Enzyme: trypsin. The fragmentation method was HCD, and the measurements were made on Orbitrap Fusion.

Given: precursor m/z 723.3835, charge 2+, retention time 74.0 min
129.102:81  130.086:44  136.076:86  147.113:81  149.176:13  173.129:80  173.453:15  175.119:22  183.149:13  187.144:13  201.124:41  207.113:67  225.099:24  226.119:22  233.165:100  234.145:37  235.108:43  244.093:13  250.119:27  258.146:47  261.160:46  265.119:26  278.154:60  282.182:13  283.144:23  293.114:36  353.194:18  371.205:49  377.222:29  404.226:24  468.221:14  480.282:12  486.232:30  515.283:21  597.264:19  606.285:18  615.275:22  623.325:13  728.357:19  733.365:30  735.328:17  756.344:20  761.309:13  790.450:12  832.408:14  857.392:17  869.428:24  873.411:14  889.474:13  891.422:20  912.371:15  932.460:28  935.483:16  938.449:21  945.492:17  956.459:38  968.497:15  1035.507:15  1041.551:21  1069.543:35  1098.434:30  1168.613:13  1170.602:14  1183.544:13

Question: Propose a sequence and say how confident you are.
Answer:
- SLGFGGHNSVIVMK 99%

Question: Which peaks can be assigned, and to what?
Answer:
147.11 → y1+ +K
278.15 → y2+ +M
377.22 → y3+ +V
790.45 → y7+
1041.55 → y10+ +GGH
623.33 → y12++ +GF
201.12 → b2+ +SL
258.15 → b3+ +G
857.39 → b9+
956.46 → b10+ +V
1069.54 → b11+ +I
1168.61 → b12+ +V
129.10 → y1-H2O+
130.09 → y1-NH3+
1170.60 → y11-H2O+
938.45 → b10-H2O+
173.13 → a2+

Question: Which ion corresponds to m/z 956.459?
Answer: At m/z 956.459: b10+, corresponding to the first 10 residues (SLGFGGHNSV), charge 1+.

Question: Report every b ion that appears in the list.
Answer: b2, b3, b9, b10, b11 and b12.